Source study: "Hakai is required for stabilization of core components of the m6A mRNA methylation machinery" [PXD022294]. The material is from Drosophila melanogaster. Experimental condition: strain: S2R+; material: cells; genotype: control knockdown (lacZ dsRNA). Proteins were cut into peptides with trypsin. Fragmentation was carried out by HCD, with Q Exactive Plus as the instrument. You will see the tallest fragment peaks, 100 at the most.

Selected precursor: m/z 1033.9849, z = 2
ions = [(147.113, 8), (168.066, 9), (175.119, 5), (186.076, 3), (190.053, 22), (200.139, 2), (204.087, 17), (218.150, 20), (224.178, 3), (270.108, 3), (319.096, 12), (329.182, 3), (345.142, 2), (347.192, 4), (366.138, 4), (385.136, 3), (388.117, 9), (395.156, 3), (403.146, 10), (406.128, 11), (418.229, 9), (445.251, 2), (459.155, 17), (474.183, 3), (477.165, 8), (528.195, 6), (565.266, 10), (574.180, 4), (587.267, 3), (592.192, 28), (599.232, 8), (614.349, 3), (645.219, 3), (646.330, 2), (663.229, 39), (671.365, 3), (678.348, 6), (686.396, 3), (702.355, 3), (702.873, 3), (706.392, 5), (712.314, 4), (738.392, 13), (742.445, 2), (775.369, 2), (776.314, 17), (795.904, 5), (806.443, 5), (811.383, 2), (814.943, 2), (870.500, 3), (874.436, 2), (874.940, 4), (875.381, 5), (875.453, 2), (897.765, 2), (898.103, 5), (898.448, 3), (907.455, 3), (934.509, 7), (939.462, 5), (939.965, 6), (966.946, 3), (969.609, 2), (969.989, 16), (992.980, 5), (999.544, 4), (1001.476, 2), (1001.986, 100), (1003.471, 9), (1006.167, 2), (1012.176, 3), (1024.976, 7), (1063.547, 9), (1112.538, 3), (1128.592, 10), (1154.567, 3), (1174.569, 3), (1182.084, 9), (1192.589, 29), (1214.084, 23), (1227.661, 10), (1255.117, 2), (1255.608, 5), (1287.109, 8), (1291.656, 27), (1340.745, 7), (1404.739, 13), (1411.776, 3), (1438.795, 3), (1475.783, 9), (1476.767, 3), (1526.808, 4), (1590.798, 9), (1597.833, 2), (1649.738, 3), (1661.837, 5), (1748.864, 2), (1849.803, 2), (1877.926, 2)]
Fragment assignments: 147.113 -> y1 | 218.150 -> y2 | 347.192 -> y3 | 418.229 -> y4 | 565.266 -> y5 | 678.348 -> y6 | 806.443 -> y7 | 934.509 -> y8 | 1063.547 -> y9 | 1192.589 -> y10 | 1291.656 -> y11 | 646.330 -> y11++ | 1404.739 -> y12 | 702.873 -> y12++ | 1475.783 -> y13 | 738.392 -> y13++ | 1590.798 -> y14 | 795.904 -> y14++ | 1661.837 -> y15 | 1748.864 -> y16 | 874.940 -> y16++ | 1877.926 -> y17 | 939.462 -> y17++ | 190.053 -> b1 | 319.096 -> b2 | 406.128 -> b3 | 477.165 -> b4 | 592.192 -> b5 | 663.229 -> b6 | 776.314 -> b7 | 875.381 -> b8 | 1649.738 -> b14 | 1849.803 -> b16 | 200.139 -> y2-H2O | 329.182 -> y3-H2O | 614.349 -> y6-CH4SO | 742.445 -> y7-CH4SO | 870.500 -> y8-CH4SO | 999.544 -> y9-CH4SO | 1128.592 -> y10-CH4SO | 1174.569 -> y10-H2O | 1227.661 -> y11-CH4SO | 1340.745 -> y12-CH4SO | 1411.776 -> y13-CH4SO | 706.392 -> y13-CH4SO++ | 1526.808 -> y14-CH4SO | 1597.833 -> y15-CH4SO | 388.117 -> b3-H2O | 459.155 -> b4-H2O | 528.195 -> b5-CH4SO | 574.180 -> b5-H2O | 599.232 -> b6-CH4SO | 645.219 -> b6-H2O | 712.314 -> b7-CH4SO | 811.383 -> b8-CH4SO | 1001.986 -> parent-CH4SO++ | 1024.976 -> parent-H2O++ | 345.142 -> int SADA | 403.146 -> int ESAD | 939.965 -> y17++ isotope
Hits: {"[+42.0106]-M[+15.9949]ESADALVEEQKLM[+15.9949]AEAK": "secure, 99%"}
Modified residues: acetylation on the N-terminus, oxidation on M1 and oxidation on M14 | Explained intensity: 76% | Measured neutral mass: 2065.955 Da | Residues whose order the peaks leave open: none